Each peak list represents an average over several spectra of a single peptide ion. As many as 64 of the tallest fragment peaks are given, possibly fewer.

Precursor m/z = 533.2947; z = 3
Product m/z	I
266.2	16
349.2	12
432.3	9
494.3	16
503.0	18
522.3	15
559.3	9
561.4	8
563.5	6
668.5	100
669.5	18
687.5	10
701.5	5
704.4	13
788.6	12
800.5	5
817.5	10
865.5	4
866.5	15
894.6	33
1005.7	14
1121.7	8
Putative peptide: AGYNAVQLIGVVEHK
How sure: fairly high, 90%
Intensity explained: 75%
Residues the ladder does not order: A1-A5, V6-Q7, G10-K15
Explained peaks: y6+ (668.5) | y8+ (894.6) | y6+ isotope (669.5) | y9-H2O++ (503.0) | b10++ or y4-H2O+ (494.3) | y2-H2O+ (266.2) | y9-NH3+ (1005.7) | b7+ (704.4) | b8+ (817.5) | b6-NH3+ (559.3) | y10+ (1121.7) | y10++ (561.4) | b8-NH3+ (800.5)

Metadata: Organism of origin: Zea mays. Fragmentation = HCD. Fragment masses are of low resolution, good to about 0.5 m/z.